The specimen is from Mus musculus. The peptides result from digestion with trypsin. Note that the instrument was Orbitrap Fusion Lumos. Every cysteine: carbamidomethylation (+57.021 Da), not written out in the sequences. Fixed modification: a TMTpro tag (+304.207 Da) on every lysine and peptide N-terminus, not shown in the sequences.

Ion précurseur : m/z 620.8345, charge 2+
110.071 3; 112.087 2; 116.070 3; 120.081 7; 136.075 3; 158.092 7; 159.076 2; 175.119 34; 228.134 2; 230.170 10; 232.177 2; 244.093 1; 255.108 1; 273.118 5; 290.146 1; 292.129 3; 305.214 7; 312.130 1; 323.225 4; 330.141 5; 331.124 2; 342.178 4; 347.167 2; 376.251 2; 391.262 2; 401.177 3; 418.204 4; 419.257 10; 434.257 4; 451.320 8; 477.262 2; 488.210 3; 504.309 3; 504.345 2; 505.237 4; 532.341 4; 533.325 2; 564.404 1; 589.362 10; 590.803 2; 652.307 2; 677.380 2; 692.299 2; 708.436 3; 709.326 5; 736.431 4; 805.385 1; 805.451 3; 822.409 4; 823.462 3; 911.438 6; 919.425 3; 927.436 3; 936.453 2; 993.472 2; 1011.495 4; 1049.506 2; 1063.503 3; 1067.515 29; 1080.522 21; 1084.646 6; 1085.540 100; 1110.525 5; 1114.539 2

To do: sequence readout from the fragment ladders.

Neutral precursor mass: 1239.654 Da, from m/z 620.8345 at charge 2+.

y ions read from the C-terminal end; the starting point is water plus a proton (19.018):
y1 175.119: +156.101 = R
y2 290.146: +115.027 = D
y3 347.167: +57.021 = G
y4 418.204: +71.037 = A
y5 505.237: +87.033 = S
y6 652.307: +147.070 = F
y7 709.326: +57.019 = G
y8 822.409: +113.083 = L/I
From the final y ion to the whole peptide (MH+): 418.25 = N with the terminal +304.21

Start at 1.007 (a proton) and follow the b series from the N-terminus:
b1 419.257: +418.250 = N with the terminal +304.21
b2 532.341: +113.084 = L/I
b3 589.362: +57.021 = G
b4 736.431: +147.069 = F
b5 823.462: +87.031 = S

The matched peptide reads NLGFSAGDR and has a calculated mass of 1239.653 Da. These steps cannot tell L from I.

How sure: almost certain
Annotation: 175.119 = y1, 589.362 = b3, 419.257 = b1, 158.092 = y1-NH3, 120.081 = immonium F, 305.214 = whole tag, 273.118 = y2-NH3, 709.326 = y7, 330.141 = y3-NH3, 822.409 = y8, 736.431 = b4, 532.341 = b2, 505.237 = y5, 418.204 = y4, 823.462 = b5, 401.177 = y4-NH3, 708.436 = a4, 292.129 = internal GFS, 805.451 = b5-H2O, 488.210 = y5-NH3, 112.087 = immonium R-NH3, 347.167 = y3, 331.124 = internal SAGD, 652.307 = y6, 504.345 = a2, 692.299 = y7-NH3, 391.262 = a1, 244.093 = internal AGD, 290.146 = y2, 805.385 = y8-NH3